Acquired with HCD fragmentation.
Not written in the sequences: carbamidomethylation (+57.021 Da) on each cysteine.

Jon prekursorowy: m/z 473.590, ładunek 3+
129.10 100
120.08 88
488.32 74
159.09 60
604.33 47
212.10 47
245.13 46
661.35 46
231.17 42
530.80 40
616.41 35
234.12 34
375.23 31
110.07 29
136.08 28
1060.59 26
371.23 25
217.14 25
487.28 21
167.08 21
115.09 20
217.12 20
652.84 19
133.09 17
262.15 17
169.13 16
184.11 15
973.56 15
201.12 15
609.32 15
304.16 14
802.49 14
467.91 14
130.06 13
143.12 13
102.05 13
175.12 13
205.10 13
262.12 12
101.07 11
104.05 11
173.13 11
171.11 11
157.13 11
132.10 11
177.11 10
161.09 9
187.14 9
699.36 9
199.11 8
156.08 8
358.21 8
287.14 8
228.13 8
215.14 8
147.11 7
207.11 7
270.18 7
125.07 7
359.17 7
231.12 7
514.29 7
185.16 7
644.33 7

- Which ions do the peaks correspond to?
  262.15 y2; 375.23 y3; 488.32 y4; 616.41 y5; 802.49 y6; 973.56 y8; 487.28 y8^2+; 1060.59 y9; 530.80 y9^2+; 604.33 y10^2+; 661.35 y11^2+; 212.10 b2; 359.17 b3; 358.21 y3-NH3; 652.84 y11-NH3^2+; 184.11 a2; 467.91 precursor-NH3^3+; 234.12 internal NF-CO; 262.12 internal NF; 120.08 immonium F; 159.09 immonium W

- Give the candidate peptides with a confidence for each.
  PNFSGNWKIIRS, 99%

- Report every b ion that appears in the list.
  b2 and b3.

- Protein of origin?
  Cellular retinoic acid-binding protein 2 (CRABP2, P29373), residues 2 to 13.

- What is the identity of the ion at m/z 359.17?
  For m/z 359.17, the assignment is b3: the first 3 residues (PNF), charge 1+.

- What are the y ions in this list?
  y2, y3, y4, y5, y6, y8, y9, y10 and y11.